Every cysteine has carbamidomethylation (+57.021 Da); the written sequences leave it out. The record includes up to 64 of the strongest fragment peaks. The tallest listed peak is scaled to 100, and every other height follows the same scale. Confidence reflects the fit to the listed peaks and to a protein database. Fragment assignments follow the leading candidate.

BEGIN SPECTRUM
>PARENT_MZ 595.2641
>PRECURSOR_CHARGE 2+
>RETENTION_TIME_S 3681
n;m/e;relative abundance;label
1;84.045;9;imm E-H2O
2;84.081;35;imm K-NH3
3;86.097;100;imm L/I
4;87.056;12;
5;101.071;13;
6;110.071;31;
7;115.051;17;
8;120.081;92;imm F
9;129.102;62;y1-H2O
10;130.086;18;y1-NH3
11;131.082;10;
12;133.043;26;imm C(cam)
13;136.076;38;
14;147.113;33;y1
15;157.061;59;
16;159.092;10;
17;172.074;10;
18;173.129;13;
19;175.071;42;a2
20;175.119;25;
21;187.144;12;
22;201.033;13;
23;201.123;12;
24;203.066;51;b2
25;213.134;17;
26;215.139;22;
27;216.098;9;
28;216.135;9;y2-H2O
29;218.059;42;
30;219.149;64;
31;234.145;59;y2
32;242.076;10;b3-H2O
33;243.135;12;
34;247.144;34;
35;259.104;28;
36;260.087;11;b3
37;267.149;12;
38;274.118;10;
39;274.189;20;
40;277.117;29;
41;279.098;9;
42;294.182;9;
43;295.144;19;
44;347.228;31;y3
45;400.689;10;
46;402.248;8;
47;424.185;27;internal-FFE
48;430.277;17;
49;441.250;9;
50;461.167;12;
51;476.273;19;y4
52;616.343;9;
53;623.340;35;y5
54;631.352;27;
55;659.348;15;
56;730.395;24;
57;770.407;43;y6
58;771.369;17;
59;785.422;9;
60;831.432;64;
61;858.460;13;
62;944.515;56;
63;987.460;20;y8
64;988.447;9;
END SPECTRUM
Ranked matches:
  SDGCFFEISK: very strong
Formula: C52H76N12O18S | Calculated monoisotopic mass: 1188.5121 Da | Backbone bonds with an ion: 8 of 9 | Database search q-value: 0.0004 | Neutral mass: 1188.514 Da | Order not fixed by the main ion series: S1-D2
Apparently also in the isolation window: FVITANDLAAR, charge 2, m/z 595.83; its peaks: 175.119 y1; 247.144 b2; 430.277 y4; 659.348 y6; 831.432 y8; 944.515 y9

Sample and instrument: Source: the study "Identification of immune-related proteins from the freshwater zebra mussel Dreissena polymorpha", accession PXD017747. Species sampled: Dreissena polymorpha. Proteins were digested with trypsin. The spectra were recorded on Q Exactive HF.